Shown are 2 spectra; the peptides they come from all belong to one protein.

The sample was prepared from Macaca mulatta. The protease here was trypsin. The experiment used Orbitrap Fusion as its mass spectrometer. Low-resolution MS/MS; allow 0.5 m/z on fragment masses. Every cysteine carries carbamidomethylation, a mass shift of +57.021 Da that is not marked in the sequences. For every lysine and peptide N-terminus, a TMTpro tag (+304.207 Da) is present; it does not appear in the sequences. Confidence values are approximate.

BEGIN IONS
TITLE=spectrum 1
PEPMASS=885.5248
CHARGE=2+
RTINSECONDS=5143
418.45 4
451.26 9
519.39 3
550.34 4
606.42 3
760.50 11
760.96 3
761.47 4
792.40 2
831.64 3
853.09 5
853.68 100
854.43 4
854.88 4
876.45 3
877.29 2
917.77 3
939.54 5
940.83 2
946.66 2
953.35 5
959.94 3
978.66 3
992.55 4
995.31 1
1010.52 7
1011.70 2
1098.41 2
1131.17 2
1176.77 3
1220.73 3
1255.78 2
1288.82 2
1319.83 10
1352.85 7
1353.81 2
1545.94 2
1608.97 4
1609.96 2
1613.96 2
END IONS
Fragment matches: y1+ +K (451.26), y2+ +V (550.34), y4+ +PI (760.50), y5+ +A (831.64), y6+ +M(ox) (978.66), y9+ +TSW (1352.85), b1+ +I (418.45), b2+ +T (519.39), b3+ +S (606.42), b5+ +WM(ox) (939.54), b6+ +A (1010.52), b8+ +PI (1220.73), b9+ +V (1319.83), b6-H2O+ (992.55), b6+ iso1 (1011.70), y9+ iso1 (1353.81)
Assignment: ITSWM(ox)APIVK
Certainty: confident

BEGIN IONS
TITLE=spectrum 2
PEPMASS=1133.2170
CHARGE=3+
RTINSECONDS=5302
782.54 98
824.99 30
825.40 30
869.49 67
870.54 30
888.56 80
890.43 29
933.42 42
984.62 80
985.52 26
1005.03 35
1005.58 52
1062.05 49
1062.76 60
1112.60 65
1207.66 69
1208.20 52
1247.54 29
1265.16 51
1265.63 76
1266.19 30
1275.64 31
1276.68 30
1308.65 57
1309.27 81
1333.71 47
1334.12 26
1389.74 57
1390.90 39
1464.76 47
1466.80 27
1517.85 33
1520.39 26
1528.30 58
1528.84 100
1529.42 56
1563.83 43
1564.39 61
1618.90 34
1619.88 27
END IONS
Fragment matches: y7+ (782.54), y8+ +S (869.49), y9+ +D (984.62), y10+ +Q (1112.60), y11+ +Y (1275.64), y12+ +N (1389.74), y13+ +Q (1517.85), y14+ +T (1618.90), b5+ (888.56), b12++ (824.99), b13++ +M (890.43), b15++ +TQ (1005.03), b16++ +N (1062.05), b19++ +YQD (1265.16), b20++ +S (1308.65), b24++ (1528.30), b25++ +A (1563.83), y11+ iso1 (1276.68), y12+ iso1 (1390.90), y14+ iso1 (1619.88)
Assignment: FHLGEPEASTQFMTQNYQDSPTLQAPR
Certainty: confident

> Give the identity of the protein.
Phosphatidylethanolamine binding protein 4 (PEBP4, F6S0N0).

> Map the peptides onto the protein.
ITSWMAPIVK (71-80), FHLGEPEASTQFMTQNYQDSPTLQAPR (184-210).

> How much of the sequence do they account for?
The coverage comes to 37 of 223 residues, or 17%.